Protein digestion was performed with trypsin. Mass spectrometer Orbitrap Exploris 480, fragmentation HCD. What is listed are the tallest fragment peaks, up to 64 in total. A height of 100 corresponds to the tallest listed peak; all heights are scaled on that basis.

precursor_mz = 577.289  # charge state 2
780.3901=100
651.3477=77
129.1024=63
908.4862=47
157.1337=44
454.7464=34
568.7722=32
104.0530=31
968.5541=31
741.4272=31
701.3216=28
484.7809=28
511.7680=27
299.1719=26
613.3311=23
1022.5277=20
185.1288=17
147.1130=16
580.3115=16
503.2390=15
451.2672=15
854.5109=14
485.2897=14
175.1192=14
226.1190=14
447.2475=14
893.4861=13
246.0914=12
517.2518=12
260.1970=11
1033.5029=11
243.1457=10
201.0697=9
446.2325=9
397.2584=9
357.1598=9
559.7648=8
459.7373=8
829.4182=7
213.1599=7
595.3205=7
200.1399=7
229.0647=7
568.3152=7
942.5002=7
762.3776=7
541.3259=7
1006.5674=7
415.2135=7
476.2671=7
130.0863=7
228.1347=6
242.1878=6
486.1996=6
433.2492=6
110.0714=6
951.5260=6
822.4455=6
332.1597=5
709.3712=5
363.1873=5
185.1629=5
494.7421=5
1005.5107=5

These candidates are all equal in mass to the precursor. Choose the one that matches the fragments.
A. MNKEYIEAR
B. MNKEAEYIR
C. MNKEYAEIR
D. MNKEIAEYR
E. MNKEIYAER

Choose B, MNKEAEYIR.

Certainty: 99%
Assignments: 780.3901 is y6; 651.3477 is y5; 908.4862 is y7; 454.7464 is y7^2; 568.7722 is parent-NH3^2; 104.0530 is immonium M; 511.7680 is y8^2; 1022.5277 is y8; 580.3115 is y4; 451.2672 is y3; 175.1192 is y1; 246.0914 is b2; 243.1457 is NK internal; 446.2325 is y7-NH3^2; 357.1598 is b3-NH3; 229.0647 is b2-NH3; 762.3776 is y6-H2O; 486.1996 is b4-NH3; 1005.5107 is y8-NH3
Looks chimeric with: AINLKSEHLK, charge 2, m/z 576.84; its peaks: 147.1130 is y1; 185.1288 is b2; 260.1970 is y2; 299.1719 is b3; 397.2584 is y3; 613.3311 is y5; 741.4272 is y6; 854.5109 is y7; 893.4861 is b8; 968.5541 is y8; 1006.5674 is b9